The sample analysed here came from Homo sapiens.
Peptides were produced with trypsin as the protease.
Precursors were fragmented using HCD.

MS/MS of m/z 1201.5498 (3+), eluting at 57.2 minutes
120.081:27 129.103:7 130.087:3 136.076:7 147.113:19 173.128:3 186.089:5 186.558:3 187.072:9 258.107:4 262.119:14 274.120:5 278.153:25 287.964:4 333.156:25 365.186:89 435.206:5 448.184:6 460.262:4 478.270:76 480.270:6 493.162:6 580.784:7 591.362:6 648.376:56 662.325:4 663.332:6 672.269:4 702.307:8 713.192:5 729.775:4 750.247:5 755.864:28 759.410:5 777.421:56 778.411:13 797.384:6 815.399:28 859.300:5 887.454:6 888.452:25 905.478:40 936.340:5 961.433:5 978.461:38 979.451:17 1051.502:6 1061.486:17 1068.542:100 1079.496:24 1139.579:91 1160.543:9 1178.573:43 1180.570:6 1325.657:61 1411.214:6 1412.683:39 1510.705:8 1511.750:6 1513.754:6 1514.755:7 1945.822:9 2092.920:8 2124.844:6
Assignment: GEASDNKLYTVFNAFDDDSTSWAYQEGILSMK
Assignment confidence: almost certain
Lower-ranked matches: nothing close
Modified residues: none; Formula: C159H232N38O56S; Calculated mass: 3601.6195 Da; Backbone bonds with an ion: 21 of 31; Source protein: Raftlin-2 (RFTN2, Q52LD8); Residues: 238-269; Precursor neutral mass: 3601.628 Da
Marked peaks:
120.081 27 immonium F
129.103 7 y1-18
130.087 3 y1-17
136.076 7 immonium Y
147.113 19 y1
173.128 3 ?
186.089 5 internal-NA
186.558 3 ?
187.072 9 b2
258.107 4 b3
262.119 14 internal-FN
274.120 5 internal-SW
278.153 25 y2
287.964 4 ?
333.156 25 internal-FNA
365.186 89 y3
435.206 5 ?
448.184 6 internal-NAFD
460.262 4 y4-18
478.270 76 y4
480.270 6 ?
493.162 6 ?
580.784 7 b11-18(2+)
591.362 6 y5
648.376 56 y6
662.325 4 ?
663.332 6 b12(2+)
672.269 4 ?
702.307 8 b7
713.192 5 ?
729.775 4 ?
750.247 5 ?
755.864 28 b14(2+)
759.410 5 y7-18
777.421 56 y7
778.411 13 ?
797.384 6 b8-18
815.399 28 b8
859.300 5 ?
887.454 6 y8-18
888.452 25 y8-17
905.478 40 y8
936.340 5 ?
961.433 5 b9-17
978.461 38 b9
979.451 17 ?
1051.502 6 y9-17
1061.486 17 b10-18
1068.542 100 y9
1079.496 24 b10
1139.579 91 y10
1160.543 9 ?
1178.573 43 b11
1180.570 6 ?
1325.657 61 b12
1411.214 6 ?
1412.683 39 y12
1510.705 8 b14
1511.750 6 ?
1513.754 6 y13
1514.755 7 y13 iso1
1945.822 9 ?
2092.920 8 y18
2124.844 6 ?